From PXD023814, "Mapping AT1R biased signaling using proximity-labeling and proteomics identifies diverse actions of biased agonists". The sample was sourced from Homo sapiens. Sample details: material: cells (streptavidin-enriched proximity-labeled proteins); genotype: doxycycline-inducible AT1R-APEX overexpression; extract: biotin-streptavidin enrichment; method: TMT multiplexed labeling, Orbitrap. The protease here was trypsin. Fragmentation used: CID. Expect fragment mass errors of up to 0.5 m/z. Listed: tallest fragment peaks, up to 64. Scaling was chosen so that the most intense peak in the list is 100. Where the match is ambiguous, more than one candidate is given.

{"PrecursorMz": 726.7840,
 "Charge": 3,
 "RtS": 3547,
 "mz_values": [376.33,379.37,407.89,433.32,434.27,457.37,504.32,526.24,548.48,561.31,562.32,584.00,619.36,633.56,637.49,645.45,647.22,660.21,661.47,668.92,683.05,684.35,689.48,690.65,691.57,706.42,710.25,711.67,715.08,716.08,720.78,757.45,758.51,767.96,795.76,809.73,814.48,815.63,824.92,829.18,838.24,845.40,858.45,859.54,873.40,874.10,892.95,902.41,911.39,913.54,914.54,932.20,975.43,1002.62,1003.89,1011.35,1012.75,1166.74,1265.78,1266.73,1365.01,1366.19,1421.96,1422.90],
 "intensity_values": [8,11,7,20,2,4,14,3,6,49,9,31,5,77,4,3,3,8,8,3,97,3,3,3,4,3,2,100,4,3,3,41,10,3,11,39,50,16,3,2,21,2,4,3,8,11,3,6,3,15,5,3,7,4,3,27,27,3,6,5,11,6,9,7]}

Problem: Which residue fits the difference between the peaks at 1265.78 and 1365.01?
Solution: The difference is 99.23, which corresponds to valine (V), residue mass 99.07.

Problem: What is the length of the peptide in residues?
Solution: Its length is 18 residues.

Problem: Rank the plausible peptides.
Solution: [TMT6plex]-TVRPGELLAVVGPVGAGK[TMT6plex] (confidence 99%)

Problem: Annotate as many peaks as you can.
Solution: 376.33 (y(1)+) | 379.37 (y(6)++) | 407.89 (y(7)++) | 433.32 (y(2)+) | 434.27 (y(2)+ isotope) | 457.37 (y(8)++) | 504.32 (y(3)+) | 548.48 (b(8)++) | 561.31 (y(4)+) | 562.32 (y(4)+ isotope) | 584.00 (b(9)++ or y(16)+++) | 633.56 (b(10)++) | 660.21 (y(5)+) | 683.05 (b(11)++) | 711.67 (b(12)++) | 757.45 (y(6)+) | 758.51 (y(6)+ isotope) | 809.73 (b(14)++) | 814.48 (y(7)+) | 815.63 (y(7)+ isotope) | 838.24 (b(15)++) | 873.40 (b(16)++) | 913.54 (y(8)+) | 914.54 (y(8)+ isotope) | 1012.75 (y(9)+) | 1166.74 (b(9)+) | 1265.78 (b(10)+) | 1266.73 (b(10)+ isotope) | 1365.01 (b(11)+) | 1366.19 (b(11)+ isotope) | 1421.96 (b(12)+) | 1422.90 (b(12)+ isotope)

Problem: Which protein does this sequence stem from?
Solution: ATP-binding cassette sub-family C member 4 (ABCC4, O15439), residues 434 to 451.